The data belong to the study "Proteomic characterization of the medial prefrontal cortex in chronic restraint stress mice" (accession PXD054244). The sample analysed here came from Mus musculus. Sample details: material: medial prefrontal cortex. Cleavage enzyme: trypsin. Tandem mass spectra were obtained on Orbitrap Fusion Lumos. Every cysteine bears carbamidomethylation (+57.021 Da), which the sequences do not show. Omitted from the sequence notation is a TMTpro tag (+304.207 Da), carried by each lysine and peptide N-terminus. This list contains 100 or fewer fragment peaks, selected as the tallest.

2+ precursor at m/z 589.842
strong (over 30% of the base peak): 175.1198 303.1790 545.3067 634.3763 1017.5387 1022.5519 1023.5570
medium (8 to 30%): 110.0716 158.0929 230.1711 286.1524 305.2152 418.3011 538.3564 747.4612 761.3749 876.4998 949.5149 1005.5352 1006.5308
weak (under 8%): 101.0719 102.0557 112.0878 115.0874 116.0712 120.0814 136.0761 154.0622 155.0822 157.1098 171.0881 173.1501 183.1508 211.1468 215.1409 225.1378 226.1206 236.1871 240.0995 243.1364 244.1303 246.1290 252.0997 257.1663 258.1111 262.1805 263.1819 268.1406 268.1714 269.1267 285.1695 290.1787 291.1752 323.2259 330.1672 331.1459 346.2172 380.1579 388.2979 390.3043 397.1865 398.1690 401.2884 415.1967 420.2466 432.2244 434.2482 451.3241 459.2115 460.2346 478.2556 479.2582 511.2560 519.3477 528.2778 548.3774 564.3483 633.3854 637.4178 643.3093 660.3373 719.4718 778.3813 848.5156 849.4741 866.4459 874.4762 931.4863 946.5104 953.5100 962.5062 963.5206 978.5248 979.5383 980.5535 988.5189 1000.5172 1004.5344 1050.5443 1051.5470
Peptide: LTDLEQR
Estimated probability: 99%
Close rivals: none
Modified residues: only the fixed ones; Chemical formula: C44[13C]7H88N12[15N]2O17; Monoisotopic mass: 1177.6627 Da; Bond coverage: 6 of 6; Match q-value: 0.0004; Measured neutral mass: 1177.669 Da; Order not shown by the fragments: none
Peaks accounted for:
immonium Q: 101.0719
immonium E: 102.0557
immonium R-NH3: 112.0878
y1-H2O: 157.1098
y1-NH3: 158.0929
y1: 175.1198
y2-H2O: 285.1695
y2-NH3: 286.1524
y2: 303.1790
cleaved tag: 305.2152
internal TDL: 330.1672
a1: 390.3043
y3-NH3: 415.1967
b1: 418.3011
y3: 432.2244
internal TDLE: 459.2115
b2: 519.3477
y4-NH3: 528.2778
y4: 545.3067
b3: 634.3763
y5-NH3: 643.3093
y5: 660.3373
b4: 747.4612
b5: 876.4998